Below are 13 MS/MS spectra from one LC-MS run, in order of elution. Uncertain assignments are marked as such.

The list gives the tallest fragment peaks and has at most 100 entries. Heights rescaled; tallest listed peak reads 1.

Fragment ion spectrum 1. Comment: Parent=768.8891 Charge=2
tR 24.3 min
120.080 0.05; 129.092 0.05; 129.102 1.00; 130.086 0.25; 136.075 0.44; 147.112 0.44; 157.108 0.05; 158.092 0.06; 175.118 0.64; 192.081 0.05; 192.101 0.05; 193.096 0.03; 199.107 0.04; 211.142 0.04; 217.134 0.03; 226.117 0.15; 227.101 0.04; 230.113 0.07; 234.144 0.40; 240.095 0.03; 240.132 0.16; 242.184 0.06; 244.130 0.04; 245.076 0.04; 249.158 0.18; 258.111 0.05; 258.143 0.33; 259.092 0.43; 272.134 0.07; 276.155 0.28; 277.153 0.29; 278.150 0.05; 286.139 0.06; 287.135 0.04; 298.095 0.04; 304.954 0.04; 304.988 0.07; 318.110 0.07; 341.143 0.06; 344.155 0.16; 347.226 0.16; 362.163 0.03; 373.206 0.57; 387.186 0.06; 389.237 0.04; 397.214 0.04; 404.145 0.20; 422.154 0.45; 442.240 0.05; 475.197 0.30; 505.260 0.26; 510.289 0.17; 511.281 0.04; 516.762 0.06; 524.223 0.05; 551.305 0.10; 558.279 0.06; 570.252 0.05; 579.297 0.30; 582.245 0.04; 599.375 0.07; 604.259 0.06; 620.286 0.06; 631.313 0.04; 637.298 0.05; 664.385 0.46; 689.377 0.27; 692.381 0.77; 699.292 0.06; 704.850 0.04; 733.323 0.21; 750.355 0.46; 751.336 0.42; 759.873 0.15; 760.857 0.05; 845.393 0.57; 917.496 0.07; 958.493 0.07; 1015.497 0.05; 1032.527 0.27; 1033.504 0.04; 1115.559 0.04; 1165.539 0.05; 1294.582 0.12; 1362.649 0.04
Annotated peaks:
147.112,y1
276.155,y2
505.260,y4
620.286,y5
845.393,y7
272.134,b2
442.240,b4
579.297,b5
692.381,b6
917.496,b8
1032.527,b9
516.762,b9^2
631.313,b11^2
129.102,y1-18
130.086,y1-17
258.143,y2-18
387.186,y3-17
1362.649,y12-18
1015.497,b9-17
1115.559,b10-18
558.279,b10-18^2
551.305,a5
664.385,a6
286.139,N[Deamidated]GL internal
341.143,PQD internal
570.252,PQDTQ internal
699.292,PQDTQE internal
Peptide call: RN[Deamidated]GLHLPQDTQEK
Match confidence: good, 90%

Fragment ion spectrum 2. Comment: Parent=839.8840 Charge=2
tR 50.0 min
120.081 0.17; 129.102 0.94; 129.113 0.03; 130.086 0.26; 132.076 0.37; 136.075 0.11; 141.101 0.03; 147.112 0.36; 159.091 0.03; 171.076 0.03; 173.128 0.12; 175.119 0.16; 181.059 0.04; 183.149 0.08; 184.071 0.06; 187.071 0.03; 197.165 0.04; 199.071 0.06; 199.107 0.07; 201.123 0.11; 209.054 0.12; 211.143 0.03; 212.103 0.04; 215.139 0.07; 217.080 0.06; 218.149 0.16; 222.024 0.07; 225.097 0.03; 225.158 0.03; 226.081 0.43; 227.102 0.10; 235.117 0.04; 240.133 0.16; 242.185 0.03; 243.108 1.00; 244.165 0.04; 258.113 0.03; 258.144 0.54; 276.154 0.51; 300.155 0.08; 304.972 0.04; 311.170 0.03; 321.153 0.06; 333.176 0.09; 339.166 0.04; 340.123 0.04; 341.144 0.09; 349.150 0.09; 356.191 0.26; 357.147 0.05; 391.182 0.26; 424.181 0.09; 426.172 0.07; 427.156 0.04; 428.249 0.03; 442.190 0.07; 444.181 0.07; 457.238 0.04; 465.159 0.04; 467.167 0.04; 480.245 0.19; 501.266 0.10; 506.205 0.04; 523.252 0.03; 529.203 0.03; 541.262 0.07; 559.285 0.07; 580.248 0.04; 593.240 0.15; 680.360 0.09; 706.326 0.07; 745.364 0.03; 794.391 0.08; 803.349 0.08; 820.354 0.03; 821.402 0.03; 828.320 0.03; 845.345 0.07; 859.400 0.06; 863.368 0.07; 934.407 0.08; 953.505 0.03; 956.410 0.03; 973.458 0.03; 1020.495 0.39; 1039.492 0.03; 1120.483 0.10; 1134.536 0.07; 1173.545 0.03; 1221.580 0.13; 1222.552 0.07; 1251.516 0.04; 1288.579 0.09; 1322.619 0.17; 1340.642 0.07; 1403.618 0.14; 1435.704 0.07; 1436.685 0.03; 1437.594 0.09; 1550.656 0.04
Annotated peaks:
147.112,y1
276.154,y2
391.182,y3
506.205,y4
593.240,y5
706.326,y6
820.354,y7
934.407,y8
1120.483,y9
1251.516,y10
1437.594,y12
1550.656,y13
242.185,b2
428.249,b4
559.285,b5
745.364,b6
859.400,b7
973.458,b8
1173.545,b10
1288.579,b11
1403.618,b12
129.102,y1-18
130.086,y1-17
258.144,y2-18
803.349,y7-17
225.158,b2-17
956.410,b8-17
300.155,LGE internal
159.091,W immonium
Peptide call: KLGEMWNNLSDN[Deamidated]EK
Match confidence: firm, 99%

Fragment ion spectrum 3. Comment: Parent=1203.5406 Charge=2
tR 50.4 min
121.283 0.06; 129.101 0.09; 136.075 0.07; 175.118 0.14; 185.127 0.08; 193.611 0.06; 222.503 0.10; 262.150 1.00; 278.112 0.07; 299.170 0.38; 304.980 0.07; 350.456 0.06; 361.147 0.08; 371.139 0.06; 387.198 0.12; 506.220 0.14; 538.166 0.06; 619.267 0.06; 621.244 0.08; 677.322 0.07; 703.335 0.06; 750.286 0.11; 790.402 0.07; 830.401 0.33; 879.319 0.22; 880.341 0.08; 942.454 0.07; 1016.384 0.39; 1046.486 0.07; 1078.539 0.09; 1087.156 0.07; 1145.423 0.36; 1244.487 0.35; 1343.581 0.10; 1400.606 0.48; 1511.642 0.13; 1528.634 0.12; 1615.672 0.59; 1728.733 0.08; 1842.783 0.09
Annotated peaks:
175.118,y1
262.150,y2
506.220,y4
621.244,y5
750.286,y6
879.319,y7
1016.384,y8
1145.423,y9
1244.487,y10
1343.581,y11
1400.606,y12
1528.634,y13
1615.672,y14
1728.733,y15
1842.783,y16
185.127,b2
299.170,b3
677.322,b6
790.402,b7
278.112,NY internal
136.075,Y immonium
Peptide call: LANYTNLSQGVVEHEEDEDSR selected as M+1
Match confidence: firm, 99%

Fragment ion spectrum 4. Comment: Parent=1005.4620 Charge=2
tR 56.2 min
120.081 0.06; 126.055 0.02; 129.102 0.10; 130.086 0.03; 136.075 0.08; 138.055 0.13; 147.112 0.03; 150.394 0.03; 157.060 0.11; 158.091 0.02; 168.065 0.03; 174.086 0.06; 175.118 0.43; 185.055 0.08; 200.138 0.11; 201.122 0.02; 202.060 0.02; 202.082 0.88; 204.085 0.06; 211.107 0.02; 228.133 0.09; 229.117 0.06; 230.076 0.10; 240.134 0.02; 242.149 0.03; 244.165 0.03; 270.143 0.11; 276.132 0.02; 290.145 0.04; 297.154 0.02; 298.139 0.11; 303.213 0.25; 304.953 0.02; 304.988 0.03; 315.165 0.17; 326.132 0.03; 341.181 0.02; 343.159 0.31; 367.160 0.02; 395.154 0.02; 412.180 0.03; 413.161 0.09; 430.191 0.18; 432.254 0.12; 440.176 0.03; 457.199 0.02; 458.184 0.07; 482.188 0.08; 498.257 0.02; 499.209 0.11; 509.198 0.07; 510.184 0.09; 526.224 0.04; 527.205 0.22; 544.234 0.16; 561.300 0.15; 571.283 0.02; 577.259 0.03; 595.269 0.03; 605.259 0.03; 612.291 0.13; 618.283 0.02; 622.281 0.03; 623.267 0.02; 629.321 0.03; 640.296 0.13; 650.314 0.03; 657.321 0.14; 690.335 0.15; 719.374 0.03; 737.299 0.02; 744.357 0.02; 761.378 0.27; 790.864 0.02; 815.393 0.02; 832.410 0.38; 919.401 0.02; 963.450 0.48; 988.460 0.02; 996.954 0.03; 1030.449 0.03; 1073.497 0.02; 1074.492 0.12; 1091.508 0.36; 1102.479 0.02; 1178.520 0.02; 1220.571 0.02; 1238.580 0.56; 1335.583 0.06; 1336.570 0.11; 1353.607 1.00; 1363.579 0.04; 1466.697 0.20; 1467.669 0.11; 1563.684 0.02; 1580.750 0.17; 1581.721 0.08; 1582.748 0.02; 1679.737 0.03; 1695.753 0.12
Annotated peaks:
175.118,y1
303.213,y2
432.254,y3
561.300,y4
690.335,y5
761.378,y6
832.410,y7
963.450,y8
1091.508,y9
1238.580,y10
1353.607,y11
1466.697,y12
1580.750,y13
790.864,y13^2
1695.753,y14
202.082,b2
315.165,b3
430.191,b4
544.234,b5
657.321,b6
919.401,b8
1178.520,b10
158.091,y1-17
744.357,y6-17
815.393,y7-17
1073.497,y9-18
1074.492,y9-17
1220.571,y10-18
1335.583,y11-18
1336.570,y11-17
1563.684,y13-17
185.055,b2-17
297.154,b3-18
298.139,b3-17
412.180,b4-18
413.161,b4-17
526.224,b5-18
527.205,b5-17
640.296,b6-17
1030.449,b9-17
174.086,a2
629.321,a6
996.954,precursor-17^2
200.138,NL-28 internal
201.122,LN[Deamidated]-28 internal
228.133,NL internal
229.117,LN[Deamidated] internal
230.076,N[Deamidated]N internal
276.132,FQ internal
343.159,NLN[Deamidated] internal
457.199,NLN[Deamidated]N internal
458.184,N[Deamidated]NID internal
120.081,F immonium
Peptide call: SNLN[Deamidated]NIDFQMAAEEEKR
Match confidence: firm, 99%

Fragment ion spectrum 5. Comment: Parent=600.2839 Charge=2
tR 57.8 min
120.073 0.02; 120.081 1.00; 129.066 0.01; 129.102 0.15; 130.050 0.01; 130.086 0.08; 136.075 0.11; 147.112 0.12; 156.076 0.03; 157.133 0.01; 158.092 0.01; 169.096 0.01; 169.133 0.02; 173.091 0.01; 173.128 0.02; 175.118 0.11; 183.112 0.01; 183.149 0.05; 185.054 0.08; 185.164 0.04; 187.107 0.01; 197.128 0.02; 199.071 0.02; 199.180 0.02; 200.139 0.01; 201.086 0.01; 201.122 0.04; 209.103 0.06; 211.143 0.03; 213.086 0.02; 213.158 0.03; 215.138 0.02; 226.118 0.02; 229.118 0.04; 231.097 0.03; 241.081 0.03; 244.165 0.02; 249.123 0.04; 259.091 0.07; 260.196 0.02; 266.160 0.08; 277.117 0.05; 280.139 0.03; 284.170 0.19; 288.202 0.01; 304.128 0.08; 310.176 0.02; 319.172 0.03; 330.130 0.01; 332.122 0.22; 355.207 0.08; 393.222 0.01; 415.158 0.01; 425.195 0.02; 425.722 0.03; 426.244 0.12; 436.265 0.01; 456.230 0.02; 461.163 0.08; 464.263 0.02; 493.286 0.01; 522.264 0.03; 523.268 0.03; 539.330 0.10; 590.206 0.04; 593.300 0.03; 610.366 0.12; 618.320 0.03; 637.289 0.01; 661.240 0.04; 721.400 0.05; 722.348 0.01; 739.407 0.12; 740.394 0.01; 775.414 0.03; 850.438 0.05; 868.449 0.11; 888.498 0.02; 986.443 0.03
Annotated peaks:
147.112,y1
284.170,y2
355.207,y3
426.244,y4
539.330,y5
610.366,y6
739.407,y7
868.449,y8
185.054,b2
332.122,b3
461.163,b4
590.206,b5
661.240,b6
129.102,y1-18
130.086,y1-17
266.160,y2-18
721.400,y7-18
850.438,y8-18
425.722,y8-18^2
304.128,a3
173.091,EA-28 internal
201.086,EA internal
209.103,AH internal
231.097,EE-28 internal
241.081,EE-18 internal
249.123,FE-28 internal
259.091,EE internal
277.117,FE internal
280.139,AAH internal
330.130,EEA internal
393.222,LAAH internal
120.081,F immonium
Peptide call: SN[Ammonia-loss]FEEALAAHK
Match confidence: fair, 75%

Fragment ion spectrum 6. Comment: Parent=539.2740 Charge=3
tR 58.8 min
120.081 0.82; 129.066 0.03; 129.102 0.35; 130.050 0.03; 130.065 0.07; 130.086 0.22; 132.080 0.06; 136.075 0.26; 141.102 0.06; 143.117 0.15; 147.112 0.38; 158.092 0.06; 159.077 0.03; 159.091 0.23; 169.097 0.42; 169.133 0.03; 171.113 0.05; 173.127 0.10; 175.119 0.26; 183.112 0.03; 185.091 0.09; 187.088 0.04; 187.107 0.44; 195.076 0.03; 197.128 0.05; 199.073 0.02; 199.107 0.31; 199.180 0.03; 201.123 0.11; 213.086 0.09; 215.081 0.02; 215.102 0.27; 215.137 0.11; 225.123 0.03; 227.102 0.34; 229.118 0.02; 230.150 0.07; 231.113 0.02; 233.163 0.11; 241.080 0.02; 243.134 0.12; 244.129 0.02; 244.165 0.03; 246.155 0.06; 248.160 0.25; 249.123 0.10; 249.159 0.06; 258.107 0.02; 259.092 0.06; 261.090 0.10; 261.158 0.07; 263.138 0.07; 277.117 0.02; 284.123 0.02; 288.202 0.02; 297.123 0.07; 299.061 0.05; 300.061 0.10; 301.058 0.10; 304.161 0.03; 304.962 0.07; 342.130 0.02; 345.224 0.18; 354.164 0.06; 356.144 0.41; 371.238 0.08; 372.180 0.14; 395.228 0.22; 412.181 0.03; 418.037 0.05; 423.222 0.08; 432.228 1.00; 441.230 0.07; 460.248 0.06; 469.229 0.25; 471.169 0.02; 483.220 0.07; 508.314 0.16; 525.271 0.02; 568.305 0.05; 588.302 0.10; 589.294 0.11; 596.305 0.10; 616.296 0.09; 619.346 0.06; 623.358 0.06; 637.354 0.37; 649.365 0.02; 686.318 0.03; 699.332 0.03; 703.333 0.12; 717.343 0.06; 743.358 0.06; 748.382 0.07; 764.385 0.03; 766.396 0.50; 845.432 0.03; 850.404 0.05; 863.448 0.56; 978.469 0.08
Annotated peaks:
175.119,y1
288.202,y2
345.224,y3
460.248,y4
589.294,y5
703.333,y6
850.404,y7
169.097,b2
483.220,b5
596.305,b6
764.385,b8
158.092,y1-17
686.318,y6-17
141.102,a2
568.305,a6
120.081,F immonium
Peptide call: APEGQLPAFNEDGLR selected as M+2
Match confidence: good, 90%

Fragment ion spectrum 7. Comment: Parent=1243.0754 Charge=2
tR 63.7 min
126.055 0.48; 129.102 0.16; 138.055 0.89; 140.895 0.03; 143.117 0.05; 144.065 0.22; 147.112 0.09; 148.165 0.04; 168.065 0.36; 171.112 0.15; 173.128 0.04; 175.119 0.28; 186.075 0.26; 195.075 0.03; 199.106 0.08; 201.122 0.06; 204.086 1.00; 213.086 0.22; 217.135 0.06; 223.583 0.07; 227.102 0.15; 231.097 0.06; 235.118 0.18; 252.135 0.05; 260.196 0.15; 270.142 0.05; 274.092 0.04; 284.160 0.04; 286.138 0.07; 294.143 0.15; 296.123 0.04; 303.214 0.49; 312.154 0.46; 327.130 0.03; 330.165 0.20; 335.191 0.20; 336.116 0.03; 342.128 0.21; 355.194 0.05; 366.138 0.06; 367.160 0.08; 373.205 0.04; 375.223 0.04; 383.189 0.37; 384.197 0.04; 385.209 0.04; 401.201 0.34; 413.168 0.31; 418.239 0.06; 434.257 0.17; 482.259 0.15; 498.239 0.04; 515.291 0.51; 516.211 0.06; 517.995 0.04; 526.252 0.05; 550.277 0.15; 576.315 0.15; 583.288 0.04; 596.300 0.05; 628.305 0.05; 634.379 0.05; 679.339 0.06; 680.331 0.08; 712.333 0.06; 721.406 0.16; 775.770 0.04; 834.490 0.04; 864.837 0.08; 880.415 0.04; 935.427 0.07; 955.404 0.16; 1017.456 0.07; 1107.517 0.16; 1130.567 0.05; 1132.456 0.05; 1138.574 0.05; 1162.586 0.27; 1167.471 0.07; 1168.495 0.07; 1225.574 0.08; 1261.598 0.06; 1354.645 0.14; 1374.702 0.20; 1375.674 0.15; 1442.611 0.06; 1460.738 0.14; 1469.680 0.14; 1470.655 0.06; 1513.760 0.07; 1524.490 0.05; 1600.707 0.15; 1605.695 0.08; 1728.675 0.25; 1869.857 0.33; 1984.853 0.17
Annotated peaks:
147.112,y1
335.191,y3
434.257,y4
634.379,y6
721.406,y7
834.490,y8
1138.574,y11
1354.645,y13
1469.680,y14
1600.707,y15
1869.857,y18
935.427,y18^2
231.097,b2
330.165,b3
401.201,b4
129.102,y1-18
213.086,b2-18
312.154,b3-18
383.189,b4-18
482.259,b5-18
373.205,a4
252.135,PTA-18 internal
270.142,PTA internal
286.138,AVD internal
385.209,VAVD internal
516.211,PTAMD internal
Peptide call: ETVAVDPTAMDTDC[Carbamidomethyl]GSLSTVVSTK selected as M+1
Match confidence: firm, 99%

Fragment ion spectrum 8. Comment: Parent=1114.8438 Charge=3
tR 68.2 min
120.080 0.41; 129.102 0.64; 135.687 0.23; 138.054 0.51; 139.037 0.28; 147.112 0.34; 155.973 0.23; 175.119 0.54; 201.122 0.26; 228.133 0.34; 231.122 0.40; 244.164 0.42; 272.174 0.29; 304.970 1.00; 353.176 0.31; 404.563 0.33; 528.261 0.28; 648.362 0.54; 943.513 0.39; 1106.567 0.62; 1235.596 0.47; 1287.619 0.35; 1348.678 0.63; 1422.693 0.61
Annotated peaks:
175.119,y1
648.362,y6
943.513,y9
1106.567,y10
1235.596,y11
1348.678,y12
120.080,F immonium
Peptide call: KHFSVYNLDDGEEEDDVLEYSAHSTLTAR selected as M+2
Match confidence: tentative, 60%

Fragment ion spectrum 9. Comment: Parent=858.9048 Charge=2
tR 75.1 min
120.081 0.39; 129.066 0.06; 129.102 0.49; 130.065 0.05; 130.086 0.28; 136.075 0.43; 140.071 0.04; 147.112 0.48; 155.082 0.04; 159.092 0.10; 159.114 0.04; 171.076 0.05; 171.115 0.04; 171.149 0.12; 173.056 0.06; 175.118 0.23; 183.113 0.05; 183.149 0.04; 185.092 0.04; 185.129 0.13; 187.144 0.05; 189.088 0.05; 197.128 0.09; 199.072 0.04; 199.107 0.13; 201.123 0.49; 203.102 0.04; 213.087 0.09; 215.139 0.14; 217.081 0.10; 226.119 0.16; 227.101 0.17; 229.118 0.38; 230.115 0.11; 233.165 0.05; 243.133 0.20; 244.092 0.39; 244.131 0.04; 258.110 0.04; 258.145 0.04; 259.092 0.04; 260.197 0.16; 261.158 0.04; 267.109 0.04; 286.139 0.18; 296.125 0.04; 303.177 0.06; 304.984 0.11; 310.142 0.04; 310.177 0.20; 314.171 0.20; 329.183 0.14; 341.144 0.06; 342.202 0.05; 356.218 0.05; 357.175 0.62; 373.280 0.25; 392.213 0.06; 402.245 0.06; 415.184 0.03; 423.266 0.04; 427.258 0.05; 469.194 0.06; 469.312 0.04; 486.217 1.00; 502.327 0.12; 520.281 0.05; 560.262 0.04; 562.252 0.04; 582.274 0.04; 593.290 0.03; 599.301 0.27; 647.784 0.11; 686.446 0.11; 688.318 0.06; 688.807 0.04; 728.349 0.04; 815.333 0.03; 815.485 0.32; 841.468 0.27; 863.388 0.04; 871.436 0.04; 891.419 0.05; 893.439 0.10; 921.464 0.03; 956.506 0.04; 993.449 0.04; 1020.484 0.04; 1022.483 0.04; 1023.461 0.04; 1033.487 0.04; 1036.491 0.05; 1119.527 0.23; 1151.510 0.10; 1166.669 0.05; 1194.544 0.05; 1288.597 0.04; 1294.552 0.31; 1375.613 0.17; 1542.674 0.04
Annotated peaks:
147.112,y1
310.177,y2
423.266,y3
560.262,y4
1036.491,y8
1151.510,y9
1288.597,y10
1375.613,y11
688.318,y11^2
229.118,b2
342.202,b3
1294.552,b11
647.784,b11^2
129.102,y1-18
130.086,y1-17
201.123,a2
120.081,F immonium
136.075,Y immonium
Peptide call: DLISHDELFSDIYK, carrying a sodium ion in place of a proton (+21.982 Da) at an undetermined site
Match confidence: good, 90%

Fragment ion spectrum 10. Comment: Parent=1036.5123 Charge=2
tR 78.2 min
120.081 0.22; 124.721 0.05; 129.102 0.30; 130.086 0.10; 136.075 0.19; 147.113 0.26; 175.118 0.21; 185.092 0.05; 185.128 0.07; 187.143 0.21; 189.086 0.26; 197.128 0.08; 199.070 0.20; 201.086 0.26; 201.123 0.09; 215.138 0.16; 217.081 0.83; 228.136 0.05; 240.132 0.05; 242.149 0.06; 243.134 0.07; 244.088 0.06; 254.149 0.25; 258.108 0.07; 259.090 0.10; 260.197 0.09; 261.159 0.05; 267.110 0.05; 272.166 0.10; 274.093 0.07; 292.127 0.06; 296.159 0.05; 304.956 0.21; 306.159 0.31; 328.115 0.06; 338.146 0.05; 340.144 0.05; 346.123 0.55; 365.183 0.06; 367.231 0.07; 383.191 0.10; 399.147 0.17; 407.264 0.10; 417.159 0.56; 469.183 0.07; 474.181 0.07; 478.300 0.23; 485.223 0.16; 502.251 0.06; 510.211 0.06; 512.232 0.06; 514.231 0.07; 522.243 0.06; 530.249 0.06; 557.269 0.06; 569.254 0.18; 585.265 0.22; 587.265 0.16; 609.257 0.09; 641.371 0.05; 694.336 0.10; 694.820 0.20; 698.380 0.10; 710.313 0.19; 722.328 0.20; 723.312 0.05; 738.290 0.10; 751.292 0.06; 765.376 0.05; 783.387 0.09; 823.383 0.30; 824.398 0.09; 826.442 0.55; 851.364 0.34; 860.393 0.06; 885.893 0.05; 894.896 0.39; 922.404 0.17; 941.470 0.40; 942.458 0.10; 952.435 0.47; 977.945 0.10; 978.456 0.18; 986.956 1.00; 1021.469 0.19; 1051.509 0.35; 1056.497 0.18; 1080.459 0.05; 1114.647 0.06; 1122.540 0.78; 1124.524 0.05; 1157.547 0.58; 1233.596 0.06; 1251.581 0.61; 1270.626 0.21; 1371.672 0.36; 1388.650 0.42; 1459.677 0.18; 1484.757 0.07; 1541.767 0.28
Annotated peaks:
147.113,y1
260.197,y2
407.264,y3
478.300,y4
698.380,y6
826.442,y8
941.470,y9
1056.497,y10
1157.547,y11
1270.626,y12
1371.672,y13
1484.757,y14
1541.767,y15
217.081,b2
346.123,b3
417.159,b4
530.249,b5
587.265,b6
129.102,y1-18
130.086,y1-17
199.070,b2-18
328.115,b3-18
399.147,b4-18
512.232,b5-18
569.254,b6-18
783.387,b8-18
189.086,a2
502.251,a5
242.149,ALG internal
292.127,AGY internal
120.081,F immonium
136.075,Y immonium
Peptide call: SEEALGLTITDN[Deamidated]GAGYAFIK selected as M+1
Match confidence: good, 90%

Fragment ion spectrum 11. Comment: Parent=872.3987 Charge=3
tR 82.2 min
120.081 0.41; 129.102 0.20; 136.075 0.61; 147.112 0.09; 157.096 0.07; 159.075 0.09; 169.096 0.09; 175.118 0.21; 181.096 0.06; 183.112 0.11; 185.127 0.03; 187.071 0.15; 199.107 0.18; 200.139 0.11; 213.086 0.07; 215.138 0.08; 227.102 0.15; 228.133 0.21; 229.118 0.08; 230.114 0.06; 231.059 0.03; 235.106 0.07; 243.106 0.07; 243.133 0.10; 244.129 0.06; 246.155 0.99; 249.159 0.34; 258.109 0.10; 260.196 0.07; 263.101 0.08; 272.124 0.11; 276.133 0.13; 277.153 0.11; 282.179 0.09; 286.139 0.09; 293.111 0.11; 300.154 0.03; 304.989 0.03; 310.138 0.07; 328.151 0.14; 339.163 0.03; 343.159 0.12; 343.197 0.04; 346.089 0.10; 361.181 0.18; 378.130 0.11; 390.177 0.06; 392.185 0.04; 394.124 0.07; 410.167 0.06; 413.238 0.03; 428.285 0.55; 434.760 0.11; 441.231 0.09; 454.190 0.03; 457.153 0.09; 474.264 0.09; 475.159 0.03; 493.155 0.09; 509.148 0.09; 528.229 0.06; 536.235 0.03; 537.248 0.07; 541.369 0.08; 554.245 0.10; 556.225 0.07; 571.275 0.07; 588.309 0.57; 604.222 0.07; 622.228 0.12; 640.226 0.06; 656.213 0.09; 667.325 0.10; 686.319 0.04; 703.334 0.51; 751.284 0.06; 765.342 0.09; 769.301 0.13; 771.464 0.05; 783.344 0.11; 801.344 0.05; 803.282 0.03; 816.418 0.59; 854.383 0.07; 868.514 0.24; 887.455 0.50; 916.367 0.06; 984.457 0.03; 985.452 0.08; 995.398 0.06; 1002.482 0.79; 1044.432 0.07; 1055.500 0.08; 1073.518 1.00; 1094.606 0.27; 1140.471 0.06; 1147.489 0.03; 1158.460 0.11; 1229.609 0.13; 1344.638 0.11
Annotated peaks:
175.118,y1
246.155,y2
361.181,y3
181.096,y3^2
474.264,y4
588.309,y5
703.334,y6
816.418,y7
887.455,y8
1002.482,y9
1073.518,y10
1229.609,y12
1344.638,y13
277.153,b2
392.185,b3
622.228,b5
769.301,b6
916.367,b7
1044.432,b8
1158.460,b9
571.275,y5-17
985.452,y9-17
1055.500,y10-18
604.222,b5-18
751.284,b6-18
1140.471,b9-18
249.159,a2
129.102,GV-28 internal
157.096,GV internal
159.075,AN[Deamidated]-28 internal
185.127,AL internal
187.071,AN[Deamidated] internal
200.139,NL-28 internal
228.133,NL internal
229.118,LD internal
231.059,DD internal
235.106,DF-28 internal
243.106,QN internal
258.109,AN[Deamidated]A internal
263.101,DF internal
272.124,DGV internal
276.133,FQ internal
286.139,LDG internal
300.154,N[Deamidated]AL internal
343.159,NLD internal
346.089,DDD internal
378.130,DDF internal
390.177,FQN internal
394.124,YDD internal
410.167,DFF internal
493.155,DDDF internal
509.148,YDDD internal
120.081,F immonium
136.075,Y immonium
Peptide call: IYDDDFFQNLDGVAN[Deamidated]ALDNIDAR
Match confidence: firm, 99%

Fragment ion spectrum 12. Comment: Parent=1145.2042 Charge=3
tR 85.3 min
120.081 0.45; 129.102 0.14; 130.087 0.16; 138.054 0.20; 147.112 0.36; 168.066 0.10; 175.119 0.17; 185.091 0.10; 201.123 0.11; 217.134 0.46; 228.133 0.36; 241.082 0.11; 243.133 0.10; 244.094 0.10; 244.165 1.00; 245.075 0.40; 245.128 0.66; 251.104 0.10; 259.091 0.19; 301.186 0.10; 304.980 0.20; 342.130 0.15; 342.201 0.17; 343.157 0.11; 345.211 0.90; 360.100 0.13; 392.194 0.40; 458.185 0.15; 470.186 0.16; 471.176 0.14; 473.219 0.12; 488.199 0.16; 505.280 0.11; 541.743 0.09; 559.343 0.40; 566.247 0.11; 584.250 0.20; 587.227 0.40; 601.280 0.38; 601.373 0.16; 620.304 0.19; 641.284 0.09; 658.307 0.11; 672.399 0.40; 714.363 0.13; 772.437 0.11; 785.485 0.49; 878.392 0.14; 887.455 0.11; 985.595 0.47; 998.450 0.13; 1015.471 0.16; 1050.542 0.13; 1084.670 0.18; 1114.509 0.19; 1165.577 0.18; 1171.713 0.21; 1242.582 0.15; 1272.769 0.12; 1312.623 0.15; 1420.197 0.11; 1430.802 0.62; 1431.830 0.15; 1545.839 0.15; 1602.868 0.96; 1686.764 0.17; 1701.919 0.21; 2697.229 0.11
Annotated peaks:
147.112,y1
244.165,y2
345.211,y3
559.343,y5
1050.542,y9
1165.577,y10
1312.623,y11
488.199,b4
601.280,b5
714.363,b6
1114.509,b10
1242.582,b11
129.102,y1-18
130.087,y1-17
342.130,b3-17
470.186,b4-18
471.176,b4-17
584.250,b5-17
392.194,PFF internal
473.219,TEEI internal
505.280,PFFL internal
620.304,PFFLD internal
120.081,F immonium
Peptide call: QTEEILGDEVQPFFLDEEFDYDNVTLTPK selected as M+2
Match confidence: good, 90%

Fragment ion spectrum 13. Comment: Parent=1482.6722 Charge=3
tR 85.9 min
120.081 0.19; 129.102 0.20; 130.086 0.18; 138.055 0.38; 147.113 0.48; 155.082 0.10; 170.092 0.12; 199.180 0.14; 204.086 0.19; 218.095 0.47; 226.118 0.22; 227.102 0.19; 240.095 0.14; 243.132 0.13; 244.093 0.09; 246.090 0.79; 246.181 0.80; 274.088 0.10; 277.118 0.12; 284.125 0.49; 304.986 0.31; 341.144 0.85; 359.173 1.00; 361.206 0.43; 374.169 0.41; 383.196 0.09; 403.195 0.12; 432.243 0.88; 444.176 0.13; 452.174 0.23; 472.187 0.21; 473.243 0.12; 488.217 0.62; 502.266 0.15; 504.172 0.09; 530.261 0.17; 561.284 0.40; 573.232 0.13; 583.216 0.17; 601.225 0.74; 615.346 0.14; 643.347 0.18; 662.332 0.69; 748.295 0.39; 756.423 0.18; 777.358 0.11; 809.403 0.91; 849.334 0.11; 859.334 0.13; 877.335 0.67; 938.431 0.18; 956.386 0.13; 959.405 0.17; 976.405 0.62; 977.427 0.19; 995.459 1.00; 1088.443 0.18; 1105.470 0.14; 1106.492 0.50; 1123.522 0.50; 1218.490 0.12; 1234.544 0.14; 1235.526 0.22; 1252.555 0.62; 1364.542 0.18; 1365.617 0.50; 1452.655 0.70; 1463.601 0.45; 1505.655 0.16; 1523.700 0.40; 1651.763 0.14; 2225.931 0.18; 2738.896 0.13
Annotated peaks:
147.113,y1
246.181,y2
361.206,y3
432.243,y4
561.284,y5
662.332,y6
809.403,y7
938.431,y8
995.459,y9
1123.522,y10
1252.555,y11
1523.700,y14
1651.763,y15
2225.931,y20
246.090,b2
359.173,b3
488.217,b4
959.405,b8
1088.443,b9
1235.526,b10
1364.542,b11
1463.601,b12
129.102,y1-18
130.086,y1-17
1106.492,y10-17
1234.544,y11-18
1218.490,b10-17
218.095,a2
155.082,GP internal
226.118,PQ internal
227.102,EP internal
243.132,LE internal
244.093,QD internal
277.118,EF internal
284.125,GPE internal
341.144,PQD internal
374.169,PEF internal
472.187,PQDM internal
504.172,QDME internal
601.225,PQDME internal
748.295,PQDMEF internal
120.081,F immonium
Peptide call: NMLEPQDMEFEVGPEFVLIDSQDEQASLEQGEFTEADVK selected as M+2
Match confidence: firm, 98%

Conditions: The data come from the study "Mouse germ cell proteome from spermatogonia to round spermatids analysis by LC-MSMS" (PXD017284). The origin of the sample is Mus musculus. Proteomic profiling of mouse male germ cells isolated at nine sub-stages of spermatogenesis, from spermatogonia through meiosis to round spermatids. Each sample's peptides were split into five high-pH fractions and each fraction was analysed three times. Recorded for this sample: material: male germ cells; fraction: fraction 1. Protease used: trypsin. Recorded with HCD fragmentation (instrument: Q Exactive HF).